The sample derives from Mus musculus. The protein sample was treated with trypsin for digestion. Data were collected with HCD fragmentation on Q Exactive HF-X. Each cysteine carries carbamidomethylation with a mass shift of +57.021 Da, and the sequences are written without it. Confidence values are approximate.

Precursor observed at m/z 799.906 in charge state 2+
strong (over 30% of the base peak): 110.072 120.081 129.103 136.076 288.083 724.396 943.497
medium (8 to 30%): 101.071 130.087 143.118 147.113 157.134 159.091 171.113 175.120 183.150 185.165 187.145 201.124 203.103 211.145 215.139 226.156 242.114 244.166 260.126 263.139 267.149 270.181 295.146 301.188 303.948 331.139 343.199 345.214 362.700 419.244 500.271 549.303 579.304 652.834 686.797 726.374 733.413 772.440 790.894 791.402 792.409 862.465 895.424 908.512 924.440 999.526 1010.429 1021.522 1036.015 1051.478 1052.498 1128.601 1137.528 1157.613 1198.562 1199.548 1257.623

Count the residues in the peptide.
Number of residues: 14.

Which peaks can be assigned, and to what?
110.072 -> immonium H, 120.081 -> immonium F, 129.103 -> y1-H2O+, 130.087 -> y1-NH3+, 147.113 -> y1+, 226.156 -> y2-H2O+, 244.166 -> y2+, 267.149 -> a2+, 295.146 -> b2+, 301.188 -> y3+, 500.271 -> y9++, 579.304 -> y11++, 652.834 -> y12++, 726.374 -> y13++, 733.413 -> y7+, 790.894 -> precursor-H2O++, 791.402 -> precursor-NH3++, 862.465 -> y8+, 999.526 -> y9+, 1157.613 -> y11+

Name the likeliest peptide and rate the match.
FFFGTHETAFLGPK
Confidence: almost certain

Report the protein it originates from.
PC4 and SFRS1-interacting protein (Psip1, Q99JF8), residues 43 to 56; number of other genes with the same peptide: 3.